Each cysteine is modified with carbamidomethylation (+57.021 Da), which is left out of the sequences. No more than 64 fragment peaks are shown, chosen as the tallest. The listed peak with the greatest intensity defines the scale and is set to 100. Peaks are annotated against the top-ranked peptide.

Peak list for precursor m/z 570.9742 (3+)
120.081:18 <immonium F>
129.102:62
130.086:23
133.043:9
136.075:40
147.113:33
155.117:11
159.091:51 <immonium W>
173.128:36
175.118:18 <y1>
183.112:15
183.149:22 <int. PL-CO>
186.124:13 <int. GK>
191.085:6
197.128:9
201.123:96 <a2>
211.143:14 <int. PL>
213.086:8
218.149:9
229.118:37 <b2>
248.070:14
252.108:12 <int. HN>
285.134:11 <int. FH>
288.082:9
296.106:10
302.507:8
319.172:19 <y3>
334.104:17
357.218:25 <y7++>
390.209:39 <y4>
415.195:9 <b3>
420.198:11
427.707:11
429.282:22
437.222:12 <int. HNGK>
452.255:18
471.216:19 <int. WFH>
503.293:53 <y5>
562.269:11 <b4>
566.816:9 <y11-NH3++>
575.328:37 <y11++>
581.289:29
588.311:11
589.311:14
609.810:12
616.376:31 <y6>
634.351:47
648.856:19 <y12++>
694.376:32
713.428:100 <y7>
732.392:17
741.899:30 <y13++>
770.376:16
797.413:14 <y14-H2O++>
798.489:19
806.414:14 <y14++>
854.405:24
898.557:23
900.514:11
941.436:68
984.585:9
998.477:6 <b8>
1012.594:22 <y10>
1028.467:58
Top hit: VEWFHNGKPLLAGSR (confidence 0.99)
Neutral mass: 1709.901 Da | Residues the ladder does not order: N6-K8, G13-S14

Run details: Species of origin: Nasonia vitripennis. Proteolytic enzyme: trypsin. MS/MS acquired on Q Exactive HF.